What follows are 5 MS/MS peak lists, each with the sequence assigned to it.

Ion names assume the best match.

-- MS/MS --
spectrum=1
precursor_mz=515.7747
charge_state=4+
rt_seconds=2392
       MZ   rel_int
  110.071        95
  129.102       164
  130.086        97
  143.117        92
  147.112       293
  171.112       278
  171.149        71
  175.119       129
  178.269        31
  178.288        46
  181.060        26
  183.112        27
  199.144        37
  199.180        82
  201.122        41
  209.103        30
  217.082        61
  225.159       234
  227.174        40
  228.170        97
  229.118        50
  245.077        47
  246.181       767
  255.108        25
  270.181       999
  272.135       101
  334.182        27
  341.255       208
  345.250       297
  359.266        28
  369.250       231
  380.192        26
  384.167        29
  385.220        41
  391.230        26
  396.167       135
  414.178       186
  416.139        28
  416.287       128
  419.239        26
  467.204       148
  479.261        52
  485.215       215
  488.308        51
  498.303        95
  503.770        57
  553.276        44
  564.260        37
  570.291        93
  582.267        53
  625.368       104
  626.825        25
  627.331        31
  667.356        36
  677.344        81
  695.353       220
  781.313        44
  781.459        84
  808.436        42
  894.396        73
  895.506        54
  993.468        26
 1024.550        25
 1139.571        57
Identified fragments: y2 = 246.181, y1 = 147.112, b6 = 695.353, b4 = 485.215, y3-H2O = 341.255, b3 = 414.178, y1-H2O = 129.102, b4-H2O = 467.204, b3-H2O = 396.167, y5 = 625.368, y2-H2O = 228.170, y1-NH3 = 130.086, immonium H = 110.071, y10++ = 570.291, y7 = 781.459, internal LI-CO = 199.180, b6-H2O = 677.344, internal DE-CO = 217.082, y9-H2O++ = 503.770, y10 = 1139.571, y8 = 895.506, b5 = 582.267, internal VHEL = 479.261, y4 = 488.308, internal ID = 229.118, internal DE = 245.077, b7 = 808.436, internal ID-CO = 201.122, internal LI = 227.174, b5-H2O = 564.260, a6 = 667.356, y11++ M+1 = 627.331, internal HA = 209.103, y3 = 359.266, internal DENG = 416.139, internal HEL = 380.192, y7++ = 391.230, internal HAPL = 419.239, y9 = 1024.550, y11++ = 626.825
Candidate sequences:
* EFHAPLIIDENGVHELVK | near certain, 99%
Calculated mass: 2059.0738 Da
Organism: Homo sapiens
Measured neutral mass: 2059.070 Da

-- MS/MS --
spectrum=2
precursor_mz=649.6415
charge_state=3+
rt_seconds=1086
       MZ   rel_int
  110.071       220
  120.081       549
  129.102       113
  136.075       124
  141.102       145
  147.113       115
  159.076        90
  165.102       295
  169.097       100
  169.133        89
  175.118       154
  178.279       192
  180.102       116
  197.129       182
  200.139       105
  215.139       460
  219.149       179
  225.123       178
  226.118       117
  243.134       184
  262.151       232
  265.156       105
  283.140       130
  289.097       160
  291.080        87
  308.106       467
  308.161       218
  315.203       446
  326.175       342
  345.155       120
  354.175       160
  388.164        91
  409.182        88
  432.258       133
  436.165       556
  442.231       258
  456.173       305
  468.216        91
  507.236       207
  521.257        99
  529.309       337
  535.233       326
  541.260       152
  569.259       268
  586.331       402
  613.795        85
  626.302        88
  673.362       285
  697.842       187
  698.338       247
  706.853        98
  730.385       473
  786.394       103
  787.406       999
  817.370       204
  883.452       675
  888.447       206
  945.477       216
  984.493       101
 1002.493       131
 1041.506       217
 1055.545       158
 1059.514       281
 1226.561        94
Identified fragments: y9 = 787.406, b3 = 436.165, immonium F = 120.081, y8 = 730.385, b2 = 308.106, y6 = 586.331, y5 = 529.309, b4 = 535.233, y7 = 673.362, y13 = 1059.514, y18-NH3++ = 698.338, y2 = 262.151, y13-H2O = 1041.506, y11 = 945.477, a4 = 507.236, y10 = 888.447, b8 = 817.370, y18-H2O++ = 697.842, internal VP = 197.129, internal PAGGA = 354.175, internal C[+57.0215]Q = 289.097, y1 = 175.118, internal PA-CO = 141.102, y4 = 432.258, y12 = 1002.493, internal PAGG = 283.140, internal PAG = 226.118, y5++ = 265.156, y12-H2O = 984.493, internal PA = 169.097, y13-H2O++ = 521.257, y18++ = 706.853, internal C[+57.0215]QV = 388.164, internal GT = 159.076, internal VP-CO = 169.133, y16-H2O++ = 613.795
Candidate sequences:
* FC[+57.0215]QVPAGGAGGGTGGSGPGLSR | near certain, 99%
Calculated mass: 1945.9065 Da
Organism: Homo sapiens
Measured neutral mass: 1945.903 Da

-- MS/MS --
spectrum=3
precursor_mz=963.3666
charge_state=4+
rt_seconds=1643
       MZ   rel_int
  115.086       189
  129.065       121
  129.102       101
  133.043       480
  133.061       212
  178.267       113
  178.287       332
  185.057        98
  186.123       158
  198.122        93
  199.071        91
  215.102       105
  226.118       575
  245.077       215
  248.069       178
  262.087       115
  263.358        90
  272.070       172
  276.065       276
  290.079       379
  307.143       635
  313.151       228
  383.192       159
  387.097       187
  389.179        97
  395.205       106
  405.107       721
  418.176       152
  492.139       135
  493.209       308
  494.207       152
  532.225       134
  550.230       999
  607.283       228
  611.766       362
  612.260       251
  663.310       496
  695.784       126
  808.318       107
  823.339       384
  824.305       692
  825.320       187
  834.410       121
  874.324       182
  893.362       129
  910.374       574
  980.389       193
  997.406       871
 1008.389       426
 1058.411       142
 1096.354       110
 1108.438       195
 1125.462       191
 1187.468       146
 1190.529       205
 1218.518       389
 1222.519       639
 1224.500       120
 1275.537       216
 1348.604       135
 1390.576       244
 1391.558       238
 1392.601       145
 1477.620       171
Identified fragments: y5 = 550.230, y9 = 997.406, internal C[+57.0215]ED = 405.107, b7 = 824.305, y11 = 1222.519, y2 = 307.143, internal PQ = 226.118, y8 = 910.374, y6 = 663.310, immonium C(cam) = 133.043, b9 = 1008.389, b11 = 1218.518, y7 = 823.339, internal C[+57.0215]E = 290.079, y11++ = 611.766, y4 = 493.209, b2 = 276.065, b13 = 1390.576, internal PQS = 313.151, b12 = 1275.537, internal ED = 245.077, a11 = 1190.529, y10-NH3 = 1108.438, y9-NH3 = 980.389, y10 = 1125.462, internal C[+57.0215]ED-H2O = 387.097, a2 = 248.069, internal C[+57.0215]E-H2O = 272.070, b14 = 1477.620, internal PLGD = 383.192, y3-H2O = 418.176, internal DSC[+57.0215]E = 492.139, y5-H2O = 532.225, y8-NH3 = 893.362, b13++ = 695.784, internal C[+57.0215]E-CO = 262.087, internal DV = 215.102, y1-H2O = 129.102, internal PQ-CO = 198.122
Candidate sequences:
* DC[+57.0215]DGGYRPSPLGDSC[+57.0215]EDVDEC[+57.0215]EDPQSSC[+57.0215]LGGEC[+57.0215]K | very likely, 90%
Calculated mass: 3849.4441 Da
Organism: Homo sapiens
Measured neutral mass: 3849.437 Da

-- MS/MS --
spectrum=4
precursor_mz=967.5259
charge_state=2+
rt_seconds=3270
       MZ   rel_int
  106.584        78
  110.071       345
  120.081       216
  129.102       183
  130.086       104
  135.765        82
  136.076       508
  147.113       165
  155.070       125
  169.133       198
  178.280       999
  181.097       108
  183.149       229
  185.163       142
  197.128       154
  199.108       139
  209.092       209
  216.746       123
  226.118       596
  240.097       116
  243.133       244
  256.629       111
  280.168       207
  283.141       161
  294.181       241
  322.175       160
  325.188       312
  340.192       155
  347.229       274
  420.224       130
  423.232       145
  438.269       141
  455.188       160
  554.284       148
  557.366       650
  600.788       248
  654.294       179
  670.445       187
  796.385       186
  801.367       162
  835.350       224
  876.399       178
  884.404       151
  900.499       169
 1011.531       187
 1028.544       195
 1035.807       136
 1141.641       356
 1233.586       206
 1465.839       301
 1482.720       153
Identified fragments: y5 = 557.366, y10 = 1141.641, internal PQV = 325.188, y13 = 1465.839, y3 = 347.229, b2-H2O = 209.092, y9 = 1028.544, y9-NH3 = 1011.531, y6 = 670.445, y1-H2O = 129.102, y8 = 900.499, y1 = 147.113, b3-H2O = 322.175, b3 = 340.192, internal PQVL = 438.269, a2 = 199.108, y1-NH3 = 130.086
Candidate sequences:
* EPLEPQVLQDDLPISLK | near certain, 99%
Calculated mass: 1933.0408 Da
Organism: Homo sapiens
Measured neutral mass: 1933.037 Da

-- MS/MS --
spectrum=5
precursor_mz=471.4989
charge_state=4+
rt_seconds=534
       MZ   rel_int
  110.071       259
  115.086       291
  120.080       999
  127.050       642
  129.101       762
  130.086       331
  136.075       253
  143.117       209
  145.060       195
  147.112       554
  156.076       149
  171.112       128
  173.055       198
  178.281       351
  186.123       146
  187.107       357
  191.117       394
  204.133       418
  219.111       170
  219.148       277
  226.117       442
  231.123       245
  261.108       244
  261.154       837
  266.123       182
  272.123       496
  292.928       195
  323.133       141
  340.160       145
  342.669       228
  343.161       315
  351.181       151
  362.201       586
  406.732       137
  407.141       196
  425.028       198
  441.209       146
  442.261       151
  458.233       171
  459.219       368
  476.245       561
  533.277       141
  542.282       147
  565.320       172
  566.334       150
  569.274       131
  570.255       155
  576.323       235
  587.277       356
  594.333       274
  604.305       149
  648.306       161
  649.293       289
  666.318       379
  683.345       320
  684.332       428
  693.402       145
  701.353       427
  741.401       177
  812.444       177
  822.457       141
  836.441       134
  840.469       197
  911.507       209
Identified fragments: immonium F = 120.080, y3 = 261.154, y1-H2O = 129.101, y4 = 362.201, y5 = 476.245, y1 = 147.112, b3 = 272.123, internal PQ = 226.117, y7-NH3 = 684.332, y7 = 701.353, y2 = 204.133, internal AF-CO = 191.117, y5-NH3 = 459.219, y2-NH3 = 187.107, y6-NH3 = 587.277, y1-NH3 = 130.086, y7-H2O = 683.345, b4 = 343.161, immonium H = 110.071, y7-NH3++ = 342.669, internal VA-CO = 143.117, b2 = 173.055, a2 = 145.060, internal HQ = 266.123, y5-H2O = 458.233, internal AF = 219.111, y7++ = 351.181, y6 = 604.305, b10++ = 542.282, y2-H2O = 186.123, internal PQNT = 441.209, internal PQN = 340.160, b10-H2O++ = 533.277, b8-H2O = 836.441, internal VA = 171.112
Candidate sequences:
* GDVAFVKHQTVPQNTGGK | near certain, 99%
Calculated mass: 1881.9697 Da
Organism: Homo sapiens
Measured neutral mass: 1881.966 Da

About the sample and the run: Biological source: Homo sapiens. Proteolytic enzyme: trypsin. The instrument in this experiment was Thermo Orbitrap Fusion Lumos Tribrid; ions were fragmented by HCD.